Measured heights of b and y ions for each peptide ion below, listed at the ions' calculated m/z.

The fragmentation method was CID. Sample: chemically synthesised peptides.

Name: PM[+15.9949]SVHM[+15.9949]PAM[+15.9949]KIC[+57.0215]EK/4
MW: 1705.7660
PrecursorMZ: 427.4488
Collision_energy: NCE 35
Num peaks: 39
147.113 3 y1
226.460 1 y5^3
245.095 4 b2
275.139 6 y4^2
275.472 6 y6^3
276.155 3 y2
284.631 40 b5^2
299.151 1 y7^3
331.502 10 y8^3
339.186 3 y5^2
358.149 62 b6^2
380.513 19 y9^3
386.842 4 b10^3
431.196 3 b4
436.186 8 y3
442.194 4 b8^2
448.222 5 y7^2
459.223 1 y11^3
477.880 3 b12^3
488.233 14 y12^3
496.749 100 y8^2
515.711 22 b9^2
520.894 10 b13^3
537.245 12 y13^3
549.270 8 y4
568.255 16 b5
570.267 28 y9^2
579.759 5 b10^2
636.301 1 b11^2
638.796 1 y10^2
677.365 3 y5
688.330 1 y11^2
715.290 1 b6
716.316 1 b12^2
805.364 1 y13^2
812.343 1 b7
824.400 1 y6
883.380 1 b8
895.438 1 y7

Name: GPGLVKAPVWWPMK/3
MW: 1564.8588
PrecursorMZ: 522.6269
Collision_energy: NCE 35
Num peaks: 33
147.113 1 y1
155.081 2 b2
188.107 1 y3^2
212.103 6 b3
278.153 2 y2
281.146 2 y4^2
312.197 3 b7^2
325.187 15 b4
360.724 23 b8^2
374.186 19 y5^2
375.206 20 y3
410.258 22 b9^2
424.255 11 b5
472.247 29 y7^2
503.298 43 b10^2
507.765 18 y8^2
552.350 2 b6
561.285 19 y4
571.813 14 y9^2
596.337 9 b11^2
621.347 63 y10^2
623.388 14 b7
644.864 5 b12^2
706.400 100 y12^2
710.384 5 b13^2
720.440 4 b8
747.365 39 y5
819.509 17 b9
846.433 3 y6
943.486 5 y7
1005.588 2 b10
1014.523 3 y8
1191.667 1 b11

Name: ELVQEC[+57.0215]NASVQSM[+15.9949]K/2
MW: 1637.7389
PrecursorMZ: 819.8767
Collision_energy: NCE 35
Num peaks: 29
243.134 4 b2
294.148 7 y2
342.202 6 b3
381.180 52 y3
440.713 2 y8^2
470.261 14 b4
509.239 80 y4
585.250 8 y10^2
599.304 23 b5
608.307 48 y5
649.279 100 y11^2
695.339 91 y6
698.813 79 y12^2
755.355 57 y13^2
759.334 15 b6
766.376 75 y7
873.377 7 b7
880.419 39 y8
944.414 40 b8
1031.446 11 b9
1040.450 83 y9
1130.515 31 b10
1169.493 60 y10
1258.573 38 b11
1297.551 34 y11
1345.605 8 b12
1396.620 6 y12
1492.641 9 b13
1509.704 2 y13

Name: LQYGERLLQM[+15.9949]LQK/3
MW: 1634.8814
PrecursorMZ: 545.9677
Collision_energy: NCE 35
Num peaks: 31
242.150 8 b2
268.149 1 y4^2
275.171 1 y2
332.178 1 y5^2
374.193 1 b6^2
388.255 1 y3
388.720 1 y6^2
405.213 1 b3
430.735 1 b7^2
445.262 1 y7^2
462.235 1 b4
487.277 1 b8^2
523.313 1 y8^2
587.834 1 y9^2
591.277 1 b5
616.345 12 y10^2
624.824 1 b10^2
663.349 2 y5
681.366 1 b11^2
697.877 100 y11^2
745.395 1 b12^2
747.378 1 b6
761.906 4 y12^2
776.433 1 y6
860.462 1 b7
889.518 1 y7
973.547 1 b8
1045.619 1 y8
1101.605 1 b9
1248.641 1 b10
1361.725 1 b11

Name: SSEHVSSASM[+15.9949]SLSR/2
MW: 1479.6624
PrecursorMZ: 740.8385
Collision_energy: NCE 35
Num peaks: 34
262.151 2 y2
304.114 1 b3
357.656 1 b7^2
375.235 1 y3
384.189 1 y7^2
393.175 1 b8^2
427.705 1 y8^2
441.173 20 b4
462.267 6 y4
471.221 1 y9^2
510.209 1 b10^2
540.241 47 b5
553.725 1 b11^2
589.285 29 y11^2
609.302 7 y5
610.267 2 b12^2
627.273 12 b6
653.783 7 b13^2
653.806 7 y12^2
696.334 17 y6
697.322 8 y13^2
714.305 6 b7
767.372 16 y7
785.342 6 b8
854.404 23 y8
872.374 3 b9
941.436 100 y9
1019.410 3 b10
1040.504 29 y10
1106.442 1 b11
1177.563 2 y11
1219.526 2 b12
1306.558 2 b13
1306.606 2 y12